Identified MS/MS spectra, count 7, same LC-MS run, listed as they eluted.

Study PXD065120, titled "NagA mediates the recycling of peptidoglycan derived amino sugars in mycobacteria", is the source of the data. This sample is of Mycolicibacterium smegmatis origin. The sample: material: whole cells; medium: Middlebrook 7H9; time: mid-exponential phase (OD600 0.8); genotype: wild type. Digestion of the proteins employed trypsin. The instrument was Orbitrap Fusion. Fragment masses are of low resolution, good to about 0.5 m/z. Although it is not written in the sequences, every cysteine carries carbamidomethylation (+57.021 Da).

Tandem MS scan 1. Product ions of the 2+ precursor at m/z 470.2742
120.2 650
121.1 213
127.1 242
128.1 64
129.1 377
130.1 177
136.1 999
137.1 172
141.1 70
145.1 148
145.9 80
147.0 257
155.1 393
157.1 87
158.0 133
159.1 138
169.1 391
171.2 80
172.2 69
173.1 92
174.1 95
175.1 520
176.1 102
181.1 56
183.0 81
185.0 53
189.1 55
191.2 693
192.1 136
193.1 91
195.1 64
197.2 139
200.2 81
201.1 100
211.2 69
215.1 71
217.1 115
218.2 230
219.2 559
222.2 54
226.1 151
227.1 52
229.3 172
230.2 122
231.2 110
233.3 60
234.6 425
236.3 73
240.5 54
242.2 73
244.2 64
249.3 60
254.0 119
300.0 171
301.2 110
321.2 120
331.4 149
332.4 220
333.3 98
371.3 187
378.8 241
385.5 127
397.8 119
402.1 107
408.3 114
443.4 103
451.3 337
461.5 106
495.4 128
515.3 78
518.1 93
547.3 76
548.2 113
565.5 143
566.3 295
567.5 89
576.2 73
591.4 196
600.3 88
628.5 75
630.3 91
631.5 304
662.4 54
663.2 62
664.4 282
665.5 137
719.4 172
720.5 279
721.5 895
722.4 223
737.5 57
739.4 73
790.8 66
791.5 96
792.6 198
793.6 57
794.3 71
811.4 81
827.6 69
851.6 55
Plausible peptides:
1. FAGPVPPVR [99%]
Assigned peaks:
mz,ion
157.1,y1-H2O
175.1,y1
191.2,a2
201.1,b2-H2O
219.2,b2
234.6,y4 2+
371.3,y3
451.3,y4-NH3
461.5,precursor-H2O 2+
664.4,y6
665.5,y6 13C
721.5,y7
722.4,y7 13C
792.6,y8
793.6,y8 13C

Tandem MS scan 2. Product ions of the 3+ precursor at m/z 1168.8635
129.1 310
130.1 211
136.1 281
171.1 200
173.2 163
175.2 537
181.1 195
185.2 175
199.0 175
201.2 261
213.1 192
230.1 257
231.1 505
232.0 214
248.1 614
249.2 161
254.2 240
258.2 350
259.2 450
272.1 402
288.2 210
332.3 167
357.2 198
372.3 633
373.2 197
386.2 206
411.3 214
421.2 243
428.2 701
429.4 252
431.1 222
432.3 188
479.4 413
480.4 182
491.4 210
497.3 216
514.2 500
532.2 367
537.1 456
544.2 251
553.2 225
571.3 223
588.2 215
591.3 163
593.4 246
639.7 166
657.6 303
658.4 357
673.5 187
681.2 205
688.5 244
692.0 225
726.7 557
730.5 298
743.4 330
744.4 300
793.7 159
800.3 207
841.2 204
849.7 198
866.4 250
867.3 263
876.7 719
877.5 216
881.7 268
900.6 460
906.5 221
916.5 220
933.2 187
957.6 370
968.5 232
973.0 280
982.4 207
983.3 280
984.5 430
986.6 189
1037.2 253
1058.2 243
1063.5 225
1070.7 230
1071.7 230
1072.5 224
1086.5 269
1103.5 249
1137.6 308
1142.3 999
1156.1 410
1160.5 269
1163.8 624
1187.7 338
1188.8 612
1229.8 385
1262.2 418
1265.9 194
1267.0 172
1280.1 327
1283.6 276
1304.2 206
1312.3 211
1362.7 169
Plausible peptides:
1. QFDGTGNYTFGLNEQSM[Oxidation]FHEIDVDSIDRPR [99%]
Assigned peaks:
mz,ion
136.1,Y immonium
175.2,y1
248.1,a2
254.2,y2-H2O
258.2,b2-H2O
272.1,y2
372.3,y6 2+
428.2,y3
429.4,y3 13C
431.1,b4-NH3
479.4,y8 2+
537.1,y9 2+
588.2,b6-H2O
593.4,y10 2+
726.7,y12 2+
743.4,y6
866.4,b8-NH3
957.6,y8
984.5,b9
1160.5,b20 2+ or a11
1187.7,y20 2+
1283.6,b12-H2O

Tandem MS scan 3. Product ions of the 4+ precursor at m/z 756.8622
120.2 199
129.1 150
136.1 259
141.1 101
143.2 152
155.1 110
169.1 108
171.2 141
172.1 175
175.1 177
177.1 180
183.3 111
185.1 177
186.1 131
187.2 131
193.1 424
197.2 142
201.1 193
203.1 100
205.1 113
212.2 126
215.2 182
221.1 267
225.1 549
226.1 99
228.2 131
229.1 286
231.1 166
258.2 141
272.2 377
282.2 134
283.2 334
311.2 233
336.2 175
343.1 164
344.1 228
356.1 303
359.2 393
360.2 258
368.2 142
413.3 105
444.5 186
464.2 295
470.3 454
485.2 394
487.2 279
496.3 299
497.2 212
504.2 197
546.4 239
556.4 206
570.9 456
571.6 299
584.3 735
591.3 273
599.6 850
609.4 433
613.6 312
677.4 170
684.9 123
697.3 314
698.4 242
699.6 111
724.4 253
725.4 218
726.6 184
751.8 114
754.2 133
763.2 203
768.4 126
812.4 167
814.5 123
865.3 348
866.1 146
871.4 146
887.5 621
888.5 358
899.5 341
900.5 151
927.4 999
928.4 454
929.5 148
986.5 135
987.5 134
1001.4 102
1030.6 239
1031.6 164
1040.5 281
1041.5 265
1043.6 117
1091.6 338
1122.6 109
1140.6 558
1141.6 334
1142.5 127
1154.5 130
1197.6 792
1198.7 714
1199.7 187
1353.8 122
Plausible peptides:
1. SHMEVLDDLNAAGFGNGVGPGVYDIHSPR [99%]
Assigned peaks:
mz,ion
120.2,F immonium
136.1,Y immonium
175.1,y1
197.2,a2
225.1,b2
272.2,y2
356.1,b3
359.2,y3
464.2,b8 2+
485.2,b4
496.3,y4
570.9,y10 2+
584.3,b5
599.6,y11 2+
609.4,y5
613.6,b11 2+
677.4,b13 2+ or y13 2+
697.3,b6
724.4,y6
763.2,y15 2+
812.4,b7
865.3,y17 2+ or b17 2+
887.5,y7
888.5,y7 13C
927.4,b8
928.4,b8 13C
986.5,y8
1040.5,b9
1043.6,y9
1122.6,y10-H2O
1140.6,y10
1141.6,y10 13C
1154.5,b10
1197.6,y11
1198.7,y11 13C
1353.8,y13

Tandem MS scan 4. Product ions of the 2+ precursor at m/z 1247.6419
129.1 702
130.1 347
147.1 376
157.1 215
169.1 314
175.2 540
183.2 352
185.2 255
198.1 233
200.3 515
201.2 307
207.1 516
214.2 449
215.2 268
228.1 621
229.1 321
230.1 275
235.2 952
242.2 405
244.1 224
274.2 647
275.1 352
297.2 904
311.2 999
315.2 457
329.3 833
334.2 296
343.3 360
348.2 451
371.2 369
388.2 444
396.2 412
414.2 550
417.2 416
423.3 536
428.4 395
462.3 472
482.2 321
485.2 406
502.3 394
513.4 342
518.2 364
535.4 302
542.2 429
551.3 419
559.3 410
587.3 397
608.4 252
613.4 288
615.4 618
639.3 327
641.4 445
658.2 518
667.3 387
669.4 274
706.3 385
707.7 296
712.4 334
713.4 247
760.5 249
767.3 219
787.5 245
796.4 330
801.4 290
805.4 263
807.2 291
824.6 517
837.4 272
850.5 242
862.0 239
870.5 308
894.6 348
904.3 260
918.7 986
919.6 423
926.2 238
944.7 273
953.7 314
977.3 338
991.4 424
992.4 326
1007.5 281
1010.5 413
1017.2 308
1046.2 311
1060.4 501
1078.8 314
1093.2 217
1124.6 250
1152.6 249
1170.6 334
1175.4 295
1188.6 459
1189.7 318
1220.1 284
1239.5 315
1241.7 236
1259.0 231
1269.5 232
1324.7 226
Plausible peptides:
1. SFLNPVPHVSFVYGADNVQYLK [99%]
Assigned peaks:
mz,ion
129.1,y1-H2O
147.1,y1
207.1,a2
235.2,b2
242.2,y2-H2O
348.2,b3
423.3,y3
462.3,b4
551.3,y4
559.3,b5
613.4,b11 2+
641.4,b6-NH3
870.5,y15 2+
991.4,b9
992.4,b9 13C
1007.5,y9
1017.2,y18 2+
1152.6,y10-H2O
1170.6,y10
1269.5,y11
1324.7,b12

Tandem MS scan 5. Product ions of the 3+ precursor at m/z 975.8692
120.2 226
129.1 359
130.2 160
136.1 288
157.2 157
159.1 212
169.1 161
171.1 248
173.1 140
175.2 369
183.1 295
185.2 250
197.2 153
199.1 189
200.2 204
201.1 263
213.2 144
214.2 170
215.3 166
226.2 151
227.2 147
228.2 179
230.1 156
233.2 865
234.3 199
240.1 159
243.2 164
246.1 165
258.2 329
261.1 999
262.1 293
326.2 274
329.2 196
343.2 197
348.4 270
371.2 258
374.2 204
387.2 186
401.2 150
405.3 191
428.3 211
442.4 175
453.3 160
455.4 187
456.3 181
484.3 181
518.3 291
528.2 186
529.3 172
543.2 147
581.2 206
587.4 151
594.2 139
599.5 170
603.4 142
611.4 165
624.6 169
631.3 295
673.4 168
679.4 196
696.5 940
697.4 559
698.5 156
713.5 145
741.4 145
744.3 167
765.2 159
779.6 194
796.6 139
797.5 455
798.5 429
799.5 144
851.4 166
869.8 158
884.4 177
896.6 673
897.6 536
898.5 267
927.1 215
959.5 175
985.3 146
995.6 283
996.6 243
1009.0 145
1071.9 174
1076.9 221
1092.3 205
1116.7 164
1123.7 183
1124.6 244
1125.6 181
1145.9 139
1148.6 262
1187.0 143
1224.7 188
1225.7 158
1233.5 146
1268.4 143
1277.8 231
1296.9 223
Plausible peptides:
1. LFISGLLDVTDNVDKATGAVVTPPEVVR [99%]
Assigned peaks:
mz,ion
120.2,F immonium
175.2,y1
233.2,a2
243.2,b2-H2O
261.1,b2
374.2,b3
484.3,y4-H2O
518.3,b5
599.5,y5
679.4,y6-NH3
696.5,y6
697.4,y6 13C
797.5,y7
896.6,y8
995.6,y9
1123.7,y11
1148.6,y22 2+
1224.7,y12
1225.7,y12 13C

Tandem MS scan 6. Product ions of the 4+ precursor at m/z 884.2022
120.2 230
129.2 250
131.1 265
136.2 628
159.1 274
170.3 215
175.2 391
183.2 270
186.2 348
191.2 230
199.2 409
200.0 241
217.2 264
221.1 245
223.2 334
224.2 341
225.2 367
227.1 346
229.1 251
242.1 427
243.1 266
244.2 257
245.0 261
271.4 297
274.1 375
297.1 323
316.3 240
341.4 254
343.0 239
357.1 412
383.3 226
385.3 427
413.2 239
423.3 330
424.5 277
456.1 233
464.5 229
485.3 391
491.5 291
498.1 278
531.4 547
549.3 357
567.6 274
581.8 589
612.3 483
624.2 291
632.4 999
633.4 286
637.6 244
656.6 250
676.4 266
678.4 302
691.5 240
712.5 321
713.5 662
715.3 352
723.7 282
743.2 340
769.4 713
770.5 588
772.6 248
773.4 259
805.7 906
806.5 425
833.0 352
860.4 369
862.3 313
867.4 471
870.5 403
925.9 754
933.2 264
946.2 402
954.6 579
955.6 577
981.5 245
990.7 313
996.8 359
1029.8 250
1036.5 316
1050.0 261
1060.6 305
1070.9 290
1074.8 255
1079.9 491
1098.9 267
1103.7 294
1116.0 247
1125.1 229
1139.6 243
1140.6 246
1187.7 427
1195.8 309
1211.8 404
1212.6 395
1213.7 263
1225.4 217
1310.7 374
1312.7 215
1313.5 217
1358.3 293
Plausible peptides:
1. IQDQVVHVAGDTISYGQLADIVDDVLHTEVQR [99%]
Assigned peaks:
mz,ion
136.2,Y immonium
175.2,y1
242.1,b2
357.1,b3
485.3,b4
491.5,y8 2+
531.4,y4
581.8,b11 2+
632.4,y5
633.4,y5 13C
769.4,y6
925.9,y16 2+
954.6,y17 2+
981.5,y8
990.7,b9
1036.5,y18 2+
1079.9,y19 2+
1103.7,b21-H2O 2+
1211.8,y10
1310.7,y11

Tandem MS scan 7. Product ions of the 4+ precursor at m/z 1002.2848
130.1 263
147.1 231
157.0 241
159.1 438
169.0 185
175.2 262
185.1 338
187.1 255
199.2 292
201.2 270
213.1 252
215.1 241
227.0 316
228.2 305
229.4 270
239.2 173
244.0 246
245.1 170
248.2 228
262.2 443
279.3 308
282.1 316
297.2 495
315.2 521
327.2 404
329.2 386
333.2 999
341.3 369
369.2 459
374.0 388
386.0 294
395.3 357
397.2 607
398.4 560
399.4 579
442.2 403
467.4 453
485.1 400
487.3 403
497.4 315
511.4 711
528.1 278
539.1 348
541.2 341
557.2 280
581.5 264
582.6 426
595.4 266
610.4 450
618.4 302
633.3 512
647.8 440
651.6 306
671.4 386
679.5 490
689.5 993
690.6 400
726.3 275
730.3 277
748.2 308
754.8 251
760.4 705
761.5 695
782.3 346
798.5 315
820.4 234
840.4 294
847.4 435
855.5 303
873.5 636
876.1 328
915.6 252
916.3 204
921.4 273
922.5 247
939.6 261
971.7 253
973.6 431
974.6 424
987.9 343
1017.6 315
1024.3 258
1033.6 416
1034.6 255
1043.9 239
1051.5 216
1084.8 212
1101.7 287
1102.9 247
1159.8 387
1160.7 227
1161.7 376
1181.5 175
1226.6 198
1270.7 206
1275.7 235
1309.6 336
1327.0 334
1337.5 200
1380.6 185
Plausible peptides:
1. ALLAAAVDQEPFEPVSSAVVSGLKDEPALDILAGWLASR [90%]
Assigned peaks:
mz,ion
157.0,y1-H2O or a2
159.1,W immonium
175.2,y1
185.1,b2
262.2,y2
333.2,y3
369.2,b4
511.4,b6
610.4,b7
671.4,y19 3+ or y6-H2O
689.5,y6
690.6,y6 13C
760.4,y7
873.5,y8
939.6,b19-H2O 2+
1101.7,y10
1226.6,b12